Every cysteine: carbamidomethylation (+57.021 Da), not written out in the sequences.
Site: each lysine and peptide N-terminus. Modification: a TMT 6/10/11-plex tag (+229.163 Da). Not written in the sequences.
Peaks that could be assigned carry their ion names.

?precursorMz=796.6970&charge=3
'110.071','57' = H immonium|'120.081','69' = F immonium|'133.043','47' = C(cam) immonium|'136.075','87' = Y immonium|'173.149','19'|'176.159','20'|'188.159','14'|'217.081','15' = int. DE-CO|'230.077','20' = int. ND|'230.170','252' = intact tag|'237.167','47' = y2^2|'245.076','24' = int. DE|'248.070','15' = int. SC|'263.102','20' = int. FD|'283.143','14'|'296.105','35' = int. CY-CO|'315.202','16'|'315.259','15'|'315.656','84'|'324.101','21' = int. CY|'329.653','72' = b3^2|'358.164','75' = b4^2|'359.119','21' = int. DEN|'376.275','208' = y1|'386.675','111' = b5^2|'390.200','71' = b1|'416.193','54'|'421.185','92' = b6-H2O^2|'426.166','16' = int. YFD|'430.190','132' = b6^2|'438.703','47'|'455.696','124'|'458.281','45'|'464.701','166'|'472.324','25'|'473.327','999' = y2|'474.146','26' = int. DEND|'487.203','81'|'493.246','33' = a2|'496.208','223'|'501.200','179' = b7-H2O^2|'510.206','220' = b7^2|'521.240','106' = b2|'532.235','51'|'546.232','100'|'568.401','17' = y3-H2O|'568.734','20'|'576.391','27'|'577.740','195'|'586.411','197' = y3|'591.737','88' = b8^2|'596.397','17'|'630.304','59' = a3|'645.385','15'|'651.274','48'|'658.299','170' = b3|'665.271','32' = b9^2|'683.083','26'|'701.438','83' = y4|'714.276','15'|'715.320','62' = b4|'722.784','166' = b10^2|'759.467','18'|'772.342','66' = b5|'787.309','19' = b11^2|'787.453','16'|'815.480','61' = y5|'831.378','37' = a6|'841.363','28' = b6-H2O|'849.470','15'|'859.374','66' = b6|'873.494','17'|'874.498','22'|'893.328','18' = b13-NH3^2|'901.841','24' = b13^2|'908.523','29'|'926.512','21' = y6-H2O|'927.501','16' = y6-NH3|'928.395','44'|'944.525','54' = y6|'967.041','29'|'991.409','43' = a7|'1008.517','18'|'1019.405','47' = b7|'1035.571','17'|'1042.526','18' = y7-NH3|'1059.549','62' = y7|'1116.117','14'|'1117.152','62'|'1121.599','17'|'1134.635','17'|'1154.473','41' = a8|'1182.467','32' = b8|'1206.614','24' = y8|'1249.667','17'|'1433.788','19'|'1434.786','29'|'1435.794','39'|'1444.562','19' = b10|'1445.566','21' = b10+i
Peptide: CMHGGSCYFDENDLPK
Reliability: confident, 99%
Mods: only the fixed ones | Chemical formula: C96[13C]8H156N24[15N]2O32S3 | Precursor mass error: -2.4 ppm | Bonds covered: 15 of 15 | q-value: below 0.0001

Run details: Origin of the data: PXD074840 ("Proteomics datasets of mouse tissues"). Organism: Mus musculus. Tissue-resolved proteome and N-glycoproteome atlas of adult male and female C57BL/6N mice across many tissues. Each tissue was analysed as a TMT 11-plex set of five males and five females plus a pooled reference. Experimental condition: strain: C57BL/6N; sex: male and female mixed in TMT set. Peptides were produced with trypsin as the protease. Instrument: Orbitrap Exploris 240; fragmentation: HCD.